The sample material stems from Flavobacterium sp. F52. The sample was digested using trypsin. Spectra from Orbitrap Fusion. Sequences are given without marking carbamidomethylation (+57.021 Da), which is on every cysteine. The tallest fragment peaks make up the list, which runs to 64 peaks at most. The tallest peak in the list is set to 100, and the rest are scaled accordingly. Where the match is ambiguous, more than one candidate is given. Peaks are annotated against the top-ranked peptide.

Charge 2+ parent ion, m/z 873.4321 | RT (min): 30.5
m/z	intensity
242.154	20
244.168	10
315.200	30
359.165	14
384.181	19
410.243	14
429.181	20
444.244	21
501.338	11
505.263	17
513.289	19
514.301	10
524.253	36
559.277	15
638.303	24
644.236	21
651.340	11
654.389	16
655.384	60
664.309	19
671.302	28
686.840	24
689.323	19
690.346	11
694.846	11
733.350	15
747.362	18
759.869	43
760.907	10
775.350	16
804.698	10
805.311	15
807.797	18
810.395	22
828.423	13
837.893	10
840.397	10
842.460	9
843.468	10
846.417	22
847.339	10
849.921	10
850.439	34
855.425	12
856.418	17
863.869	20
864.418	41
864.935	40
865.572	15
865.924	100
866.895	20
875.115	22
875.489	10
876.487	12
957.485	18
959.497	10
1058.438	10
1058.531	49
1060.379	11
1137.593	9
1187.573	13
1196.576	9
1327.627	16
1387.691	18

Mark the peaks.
{"y2+": 244.17, "y3+": 315.20, "b4-NH3+": 429.18, "y4+": 444.24, "y6+": 654.39, "b6-NH3+": 671.30, "y14++": 759.87, "y8+": 842.46, "prec-H2O++": 864.42, "y9+": 957.49, "y10+": 1058.53, "y11+": 1187.57, "y13+": 1387.69}

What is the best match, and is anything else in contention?
1. QVMSIETDSTPLEAPK - secure, 99%

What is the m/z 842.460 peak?
What appears at m/z 842.460 is y8+, namely the last 8 residues (STPLEAPK), charge 1+.

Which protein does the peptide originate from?
Tryptophan--tRNA ligase (SAMN02927916_0918, A0ABY0LCV8, Flavobacterium anhuiense), residues 232 to 247 (shared; other genes: 1).